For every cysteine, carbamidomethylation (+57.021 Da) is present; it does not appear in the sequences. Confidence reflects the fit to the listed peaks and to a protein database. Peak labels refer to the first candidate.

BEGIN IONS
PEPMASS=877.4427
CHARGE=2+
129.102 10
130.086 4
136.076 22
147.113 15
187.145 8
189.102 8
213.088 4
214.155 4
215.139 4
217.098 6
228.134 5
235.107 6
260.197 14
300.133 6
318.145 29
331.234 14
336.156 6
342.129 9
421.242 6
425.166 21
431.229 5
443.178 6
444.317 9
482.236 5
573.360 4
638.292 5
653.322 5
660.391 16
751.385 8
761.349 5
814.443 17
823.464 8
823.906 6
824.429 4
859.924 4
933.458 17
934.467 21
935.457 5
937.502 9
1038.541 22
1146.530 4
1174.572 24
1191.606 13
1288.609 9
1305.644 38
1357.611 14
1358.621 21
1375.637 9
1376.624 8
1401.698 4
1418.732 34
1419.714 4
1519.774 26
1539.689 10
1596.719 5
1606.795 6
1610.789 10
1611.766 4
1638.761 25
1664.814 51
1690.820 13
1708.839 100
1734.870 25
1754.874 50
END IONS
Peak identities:
| m/z | ion |
|---|---|
| 147.113 | y1 +K |
| 260.197 | y2 +L |
| 331.234 | y3 +A |
| 444.317 | y4 +L |
| 573.360 | y5 +E |
| 660.391 | y6 +S |
| 823.464 | y7 +Y |
| 937.502 | y8 +N |
| 1038.541 | y9 +T |
| 1191.606 | y10 +H[Oxidation] |
| 1305.644 | y11 +N |
| 653.322 | y11++ |
| 1418.732 | y12 +L |
| 1519.774 | y13 +T |
| 1606.795 | y14 +S |
| 235.107 | b2 +FS |
| 336.156 | b3 +T |
| 129.102 | y1-H2O |
| 130.086 | y1-NH3 |
| 1174.572 | y10-NH3 |
| 1288.609 | y11-NH3 |
| 1401.698 | y12-NH3 |
| 751.385 | y13-H2O++ |
| 217.098 | b2-H2O |
| 318.145 | b3-H2O |
| 431.229 | b4-H2O |
| 482.236 | internal-TLNH[Oxidation] |
| 136.076 | Y immonium |
Shortlist:
1) FSTLNH[Oxidation]TNYSELALK (0.90)
Modifications: oxidation on H6; Elemental formula: C78H120N20O26; Calculated mass: 1752.8683 Da; Error: +1.5 ppm; Intensity explained: 42%; Cleavages seen: 14 of 14; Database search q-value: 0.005; Measured neutral mass: 1752.871 Da; Order not shown by the fragments: none

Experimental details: The sample material stems from Arabidopsis thaliana. Sample conditions: strain: Col-0; material: root; treatment: biotin 150 µM, 1 h; extract: streptavidin pull-down of biotinylated proteins. The protease used was trypsin. Note that the instrument was Q Exactive HF. The software merged each recognised isotope cluster into one peak at charge 1.